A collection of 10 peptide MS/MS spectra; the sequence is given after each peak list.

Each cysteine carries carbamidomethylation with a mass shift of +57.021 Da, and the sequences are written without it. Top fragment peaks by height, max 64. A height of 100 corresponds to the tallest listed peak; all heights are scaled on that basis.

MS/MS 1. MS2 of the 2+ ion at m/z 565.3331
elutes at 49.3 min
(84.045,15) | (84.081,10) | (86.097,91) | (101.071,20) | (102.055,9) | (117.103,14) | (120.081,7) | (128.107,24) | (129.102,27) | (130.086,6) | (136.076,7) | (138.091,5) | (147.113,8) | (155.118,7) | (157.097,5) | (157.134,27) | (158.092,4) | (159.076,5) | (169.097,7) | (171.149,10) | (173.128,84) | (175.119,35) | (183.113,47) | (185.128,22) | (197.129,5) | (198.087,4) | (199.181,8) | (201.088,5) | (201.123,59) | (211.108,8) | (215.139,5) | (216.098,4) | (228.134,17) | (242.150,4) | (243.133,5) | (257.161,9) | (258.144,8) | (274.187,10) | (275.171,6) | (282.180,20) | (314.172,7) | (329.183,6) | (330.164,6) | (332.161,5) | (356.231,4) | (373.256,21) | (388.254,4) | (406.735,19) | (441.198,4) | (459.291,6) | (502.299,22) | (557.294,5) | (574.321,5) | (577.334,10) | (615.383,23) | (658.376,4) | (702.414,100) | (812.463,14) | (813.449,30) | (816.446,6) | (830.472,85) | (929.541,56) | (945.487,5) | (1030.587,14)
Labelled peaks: 175.119 [y(1)] | 274.187 [y(2)] | 373.256 [y(3)] | 502.299 [y(4)] | 615.383 [y(5)] | 702.414 [y(6)] | 830.472 [y(7)] | 929.541 [y(8)] | 1030.587 [y(9)] | 201.123 [b(2)] | 158.092 [y(1)-NH3] | 257.161 [y(2)-NH3] | 356.231 [y(3)-NH3] | 812.463 [y(7)-H2O] | 813.449 [y(7)-NH3] | 406.735 [y(7)-H2O++] | 183.113 [b(2)-H2O] | 282.180 [b(3)-H2O] | 173.128 [a(2)] | 198.087 [QS-H2O internal] | 215.139 [LE-CO internal] | 216.098 [QS internal] | 228.134 [VQ internal] | 243.133 [LE internal] | 329.183 [TVQ internal] | 330.164 [SLE internal] | 84.045 [imm. E-H2O] | 86.097 [imm. L/I] | 101.071 [imm. Q] | 102.055 [imm. E]
Candidate: VTVQSLEVVR 0.99
Matched intensity: 74%; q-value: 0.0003; Order taken from the database: none

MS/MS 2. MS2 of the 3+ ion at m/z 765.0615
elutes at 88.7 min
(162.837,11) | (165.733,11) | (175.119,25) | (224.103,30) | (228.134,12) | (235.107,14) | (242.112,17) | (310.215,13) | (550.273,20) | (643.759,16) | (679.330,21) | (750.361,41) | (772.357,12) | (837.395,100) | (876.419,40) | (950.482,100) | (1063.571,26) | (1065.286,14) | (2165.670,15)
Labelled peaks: 175.119 [y(1)] | 679.330 [y(5)] | 750.361 [y(6)] | 837.395 [y(7)] | 950.482 [y(8)] | 1063.571 [y(9)] | 235.107 [b(2)] | 876.419 [b(8)] | 550.273 [b(11)-H2O++] | 224.103 [PGS-H2O internal] | 228.134 [QV internal] | 242.112 [PGS internal]
Candidate: YAGKDQVNPGSLILSAEMMLR 0.90
Matched intensity: 83%; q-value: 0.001; Order taken from the database: Y1-A2, G3-N8, P9-L12, E17-L20

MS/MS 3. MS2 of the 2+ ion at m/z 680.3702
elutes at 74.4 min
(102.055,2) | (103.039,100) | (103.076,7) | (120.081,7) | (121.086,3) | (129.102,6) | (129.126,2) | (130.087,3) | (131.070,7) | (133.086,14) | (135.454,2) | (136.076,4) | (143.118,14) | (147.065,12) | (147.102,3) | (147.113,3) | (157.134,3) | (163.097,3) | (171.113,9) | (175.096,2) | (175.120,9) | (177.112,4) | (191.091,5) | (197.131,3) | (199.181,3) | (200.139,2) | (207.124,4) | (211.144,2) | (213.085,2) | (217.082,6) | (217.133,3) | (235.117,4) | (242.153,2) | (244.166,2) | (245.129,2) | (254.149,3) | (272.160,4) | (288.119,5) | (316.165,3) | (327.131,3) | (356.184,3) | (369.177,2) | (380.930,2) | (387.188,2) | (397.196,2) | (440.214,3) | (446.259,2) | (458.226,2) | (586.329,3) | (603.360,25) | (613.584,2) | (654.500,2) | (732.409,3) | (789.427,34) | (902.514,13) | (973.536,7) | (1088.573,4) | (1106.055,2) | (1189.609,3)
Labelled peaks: 175.120 [y(1)] | 603.360 [y(5)] | 732.409 [y(6)] | 789.427 [y(7)] | 902.514 [y(8)] | 973.536 [y(9)] | 1088.573 [y(10)] | 1189.609 [y(11)] | 171.113 [b(2)] | 272.160 [b(3)] | 387.188 [b(4)] | 458.226 [b(5)] | 586.329 [y(5)-NH3] | 254.149 [b(3)-H2O] | 369.177 [b(4)-H2O] | 440.214 [b(5)-H2O] | 143.118 [a(2)] | 244.166 [a(3)] | 288.119 [TDA internal] | 316.165 [PFA internal] | 102.055 [imm. E] | 120.081 [imm. F]
Candidate: GLTDALGEPFAIR 0.99
Matched intensity: 41%; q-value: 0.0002; Order taken from the database: G1-L2, P9-I12

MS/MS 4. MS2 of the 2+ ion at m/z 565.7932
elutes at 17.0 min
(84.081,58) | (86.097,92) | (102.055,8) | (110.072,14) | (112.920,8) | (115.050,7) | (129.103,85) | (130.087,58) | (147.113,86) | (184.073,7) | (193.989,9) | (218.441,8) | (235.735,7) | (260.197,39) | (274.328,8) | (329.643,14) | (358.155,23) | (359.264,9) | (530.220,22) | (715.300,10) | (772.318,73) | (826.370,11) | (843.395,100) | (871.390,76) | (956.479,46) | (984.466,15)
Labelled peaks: 147.113 [y(1)] | 260.197 [y(2)] | 359.264 [y(3)] | 530.220 [b(4)] | 329.643 [b(5)++] | 715.300 [b(6)] | 358.155 [b(6)++] | 772.318 [b(7)] | 871.390 [b(8)] | 984.466 [b(9)] | 129.103 [y(1)-H2O] | 130.087 [y(1)-NH3] | 956.479 [y(9)-H2O] | 843.395 [a(8)] | 115.050 [GG internal] | 84.081 [imm. K-NH3] | 86.097 [imm. L/I] | 102.055 [imm. E]
Candidate: RDEEQGGVLK 0.99
Matched intensity: 92%; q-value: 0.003; Order taken from the database: R1-E4

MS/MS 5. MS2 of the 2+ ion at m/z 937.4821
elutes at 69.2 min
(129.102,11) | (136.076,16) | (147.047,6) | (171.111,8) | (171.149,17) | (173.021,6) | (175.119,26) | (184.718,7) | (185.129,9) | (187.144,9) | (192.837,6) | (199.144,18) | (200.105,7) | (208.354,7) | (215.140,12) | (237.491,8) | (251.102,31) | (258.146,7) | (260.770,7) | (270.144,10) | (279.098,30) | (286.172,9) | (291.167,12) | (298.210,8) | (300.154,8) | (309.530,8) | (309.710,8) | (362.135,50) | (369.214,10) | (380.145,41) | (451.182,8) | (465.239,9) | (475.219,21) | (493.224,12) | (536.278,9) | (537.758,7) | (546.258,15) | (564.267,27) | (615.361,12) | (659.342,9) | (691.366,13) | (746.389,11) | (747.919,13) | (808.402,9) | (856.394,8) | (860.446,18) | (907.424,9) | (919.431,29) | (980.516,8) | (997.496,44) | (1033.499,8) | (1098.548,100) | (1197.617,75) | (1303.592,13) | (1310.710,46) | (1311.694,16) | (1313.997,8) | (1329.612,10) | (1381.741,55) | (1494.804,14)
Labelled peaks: 175.119 [y(1)] | 615.361 [y(5)] | 746.389 [y(6)] | 860.446 [y(7)] | 997.496 [y(8)] | 1098.548 [y(9)] | 1197.617 [y(10)] | 1310.710 [y(11)] | 1381.741 [y(12)] | 691.366 [y(12)++] | 1494.804 [y(13)] | 747.919 [y(13)++] | 279.098 [b(2)] | 380.145 [b(3)] | 493.224 [b(4)] | 564.267 [b(5)] | 362.135 [b(3)-H2O] | 475.219 [b(4)-H2O] | 546.258 [b(5)-H2O] | 659.342 [b(6)-H2O] | 251.102 [a(2)] | 185.129 [IA internal] | 187.144 [TI-CO internal] | 200.105 [QA internal] | 215.140 [TI internal] | 298.210 [IAL internal] | 136.076 [imm. Y]
Candidate: DYTIALVTHNMQQAIR 0.99
Matched intensity: 69%; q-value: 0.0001; Order taken from the database: D1-Y2, Q12-I15

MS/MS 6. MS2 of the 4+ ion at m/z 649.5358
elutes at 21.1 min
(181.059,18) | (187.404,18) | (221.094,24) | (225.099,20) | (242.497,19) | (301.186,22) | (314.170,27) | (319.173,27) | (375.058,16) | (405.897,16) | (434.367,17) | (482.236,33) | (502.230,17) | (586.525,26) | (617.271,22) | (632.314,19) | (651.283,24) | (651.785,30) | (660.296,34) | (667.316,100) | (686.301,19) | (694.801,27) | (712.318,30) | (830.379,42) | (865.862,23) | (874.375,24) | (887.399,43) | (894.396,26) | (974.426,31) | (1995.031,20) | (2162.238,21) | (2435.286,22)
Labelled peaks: 319.173 [y(3)] | 482.236 [y(4)] | 667.316 [y(6)] | 830.379 [y(7)] | 887.399 [y(8)] | 974.426 [y(9)] | 660.296 [b(13)++] | 651.283 [b(13)-H2O++] | 694.801 [b(14)-H2O++] | 874.375 [b(18)-H2O++] | 221.094 [YG internal] | 651.785 [b(13)-H2O++ M+1]
Candidate: SRQSSYGQHGSGSSQSSGYGQYGSR 0.90
Matched intensity: 51%; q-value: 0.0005; Protein match: Filaggrin-2 (FLG2, Q5D862); Order taken from the database: S1-S13, S14-S16, G20-Q21, G23-R25

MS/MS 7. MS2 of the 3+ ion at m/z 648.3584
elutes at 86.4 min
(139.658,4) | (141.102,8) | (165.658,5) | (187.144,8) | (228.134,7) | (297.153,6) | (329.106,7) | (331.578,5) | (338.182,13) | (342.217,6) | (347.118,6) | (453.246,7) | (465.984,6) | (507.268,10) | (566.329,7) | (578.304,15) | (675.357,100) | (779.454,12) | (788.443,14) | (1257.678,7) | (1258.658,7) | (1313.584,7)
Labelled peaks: 507.268 [y(4)] | 578.304 [y(5)] | 675.357 [y(6)] | 338.182 [y(6)++] | 788.443 [y(7)] | 228.134 [b(3)] | 566.329 [b(7)-H2O] | 297.153 [PAQ internal]
Candidate: AGVAALTIEDTLLPAQFGR 0.90
Matched intensity: 65%; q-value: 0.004; Order taken from the database: A1-V3, A4-L12, Q16-R19

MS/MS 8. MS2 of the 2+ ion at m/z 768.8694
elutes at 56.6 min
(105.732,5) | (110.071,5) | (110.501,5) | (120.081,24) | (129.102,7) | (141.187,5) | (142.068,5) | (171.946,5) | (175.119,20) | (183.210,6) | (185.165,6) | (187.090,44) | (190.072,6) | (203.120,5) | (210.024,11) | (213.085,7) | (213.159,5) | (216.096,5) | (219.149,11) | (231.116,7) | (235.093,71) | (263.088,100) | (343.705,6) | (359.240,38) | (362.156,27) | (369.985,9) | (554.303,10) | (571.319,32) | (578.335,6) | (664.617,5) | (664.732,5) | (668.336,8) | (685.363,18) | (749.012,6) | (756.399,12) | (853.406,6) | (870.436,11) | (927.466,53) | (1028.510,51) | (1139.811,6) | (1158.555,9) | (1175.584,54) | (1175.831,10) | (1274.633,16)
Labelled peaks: 175.119 [y(1)] | 359.240 [y(3)] | 571.319 [y(5)] | 685.363 [y(6)] | 756.399 [y(7)] | 870.436 [y(8)] | 927.466 [y(9)] | 1028.510 [y(10)] | 1175.584 [y(11)] | 263.088 [b(2)] | 362.156 [b(3)] | 668.336 [y(6)-NH3] | 1158.555 [y(11)-NH3] | 235.093 [a(2)] | 203.120 [MV-CO internal] | 213.085 [PD internal] | 231.116 [MV internal] | 120.081 [imm. F]
Candidate: MMVFTGNANPDLAR 0.99
Matched intensity: 72%; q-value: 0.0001; Order taken from the database: P10-D11, L12-A13

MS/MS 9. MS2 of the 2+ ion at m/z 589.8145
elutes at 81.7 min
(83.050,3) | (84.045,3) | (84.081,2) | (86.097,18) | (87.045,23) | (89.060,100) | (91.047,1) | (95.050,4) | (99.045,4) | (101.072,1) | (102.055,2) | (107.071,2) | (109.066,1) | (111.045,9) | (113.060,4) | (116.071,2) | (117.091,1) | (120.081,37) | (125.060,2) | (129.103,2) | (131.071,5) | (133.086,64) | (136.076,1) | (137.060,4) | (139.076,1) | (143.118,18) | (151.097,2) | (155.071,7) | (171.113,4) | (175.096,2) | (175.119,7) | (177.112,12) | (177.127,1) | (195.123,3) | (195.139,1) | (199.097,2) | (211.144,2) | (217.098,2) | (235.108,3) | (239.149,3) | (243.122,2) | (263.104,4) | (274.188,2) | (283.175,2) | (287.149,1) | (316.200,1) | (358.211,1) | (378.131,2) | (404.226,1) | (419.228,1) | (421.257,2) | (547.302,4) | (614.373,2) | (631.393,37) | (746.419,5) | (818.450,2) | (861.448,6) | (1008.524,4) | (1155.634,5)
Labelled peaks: 175.119 [y(1)] | 274.188 [y(2)] | 421.257 [y(3)] | 631.393 [y(5)] | 316.200 [y(5)++] | 746.419 [y(6)] | 861.448 [y(7)] | 1008.524 [y(8)] | 171.113 [b(2)] | 404.226 [y(3)-NH3] | 614.373 [y(5)-NH3] | 143.118 [a(2)] | 358.211 [PLF internal] | 378.131 [FDD internal] | 86.097 [imm. L/I] | 120.081 [imm. F]
Candidate: GLFDDPLFVR 0.99
Matched intensity: 33%; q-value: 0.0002; Order taken from the database: G1-L2, P6-L7

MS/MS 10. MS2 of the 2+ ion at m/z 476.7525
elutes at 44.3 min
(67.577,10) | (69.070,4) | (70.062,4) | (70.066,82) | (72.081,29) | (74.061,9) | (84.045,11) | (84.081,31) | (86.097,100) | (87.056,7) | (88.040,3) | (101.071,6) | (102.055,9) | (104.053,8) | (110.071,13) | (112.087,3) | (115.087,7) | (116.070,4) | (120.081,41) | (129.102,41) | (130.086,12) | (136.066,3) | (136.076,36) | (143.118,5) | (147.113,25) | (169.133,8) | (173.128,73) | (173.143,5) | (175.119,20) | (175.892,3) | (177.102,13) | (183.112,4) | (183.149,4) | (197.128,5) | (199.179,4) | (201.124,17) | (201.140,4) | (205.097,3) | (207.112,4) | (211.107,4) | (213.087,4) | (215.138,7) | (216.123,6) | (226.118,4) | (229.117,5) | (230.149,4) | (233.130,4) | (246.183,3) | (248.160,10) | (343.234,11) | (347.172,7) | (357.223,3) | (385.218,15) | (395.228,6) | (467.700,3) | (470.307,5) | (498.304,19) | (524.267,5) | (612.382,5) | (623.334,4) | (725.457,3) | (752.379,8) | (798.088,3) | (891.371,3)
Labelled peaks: 147.113 [y(1)] | 248.160 [y(2)] | 395.228 [y(3)] | 524.267 [y(4)] | 623.334 [y(5)] | 752.379 [y(6)] | 201.124 [b(2)] | 129.102 [y(1)-H2O] | 130.086 [y(1)-NH3] | 230.149 [y(2)-H2O] | 183.112 [b(2)-H2O] | 173.128 [a(2)] | 211.107 [EV-H2O internal] | 229.117 [EV internal] | 72.081 [imm. V] | 74.061 [imm. T] | 84.045 [imm. E-H2O] | 84.081 [imm. K-NH3] | 86.097 [imm. L/I] | 102.055 [imm. E] | 120.081 [imm. F]
Candidate: SLEVEFTK 0.99
Matched intensity: 54%; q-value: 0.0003; Order taken from the database: S1-L2

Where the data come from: Proteolysis was carried out with trypsin. The peptide ions were fragmented by HCD; the mass spectrometer was Q Exactive.